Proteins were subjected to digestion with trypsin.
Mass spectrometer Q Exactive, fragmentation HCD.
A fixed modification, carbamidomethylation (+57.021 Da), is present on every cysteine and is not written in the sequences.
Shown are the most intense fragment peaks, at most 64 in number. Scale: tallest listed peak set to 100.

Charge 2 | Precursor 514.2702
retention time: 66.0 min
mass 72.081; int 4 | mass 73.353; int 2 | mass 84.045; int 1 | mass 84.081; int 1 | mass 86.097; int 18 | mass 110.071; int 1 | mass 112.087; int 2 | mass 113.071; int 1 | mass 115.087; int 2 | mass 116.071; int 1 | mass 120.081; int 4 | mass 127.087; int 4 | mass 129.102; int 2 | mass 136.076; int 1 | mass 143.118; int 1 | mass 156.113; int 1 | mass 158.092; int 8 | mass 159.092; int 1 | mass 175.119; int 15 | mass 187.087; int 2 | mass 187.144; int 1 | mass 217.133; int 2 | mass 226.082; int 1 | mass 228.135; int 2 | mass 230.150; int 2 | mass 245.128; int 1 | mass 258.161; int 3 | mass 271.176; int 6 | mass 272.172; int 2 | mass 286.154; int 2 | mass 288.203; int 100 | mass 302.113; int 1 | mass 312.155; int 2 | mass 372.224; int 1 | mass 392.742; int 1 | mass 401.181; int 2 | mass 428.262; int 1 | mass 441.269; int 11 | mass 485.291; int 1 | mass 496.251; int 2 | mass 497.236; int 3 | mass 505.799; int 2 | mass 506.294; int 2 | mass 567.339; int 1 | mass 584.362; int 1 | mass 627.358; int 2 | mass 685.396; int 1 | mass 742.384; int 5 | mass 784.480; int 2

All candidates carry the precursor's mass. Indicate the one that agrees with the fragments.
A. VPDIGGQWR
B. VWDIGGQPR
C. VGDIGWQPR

B
Number of matched b and y ions: 2 for A, 6 for B and 2 for C.

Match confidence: 95%
Peak labels:
  175.119 y1
  272.172 y2
  627.358 y6
  742.384 y7
  286.154 b2
  401.181 b3
  158.092 y1-NH3
  496.251 b4-H2O
  258.161 a2
  228.135 int(IGG)
  72.081 V immonium
  84.045 Q-NH3 immonium
  86.097 L/I immonium
  112.087 R-NH3 immonium
  159.092 W immonium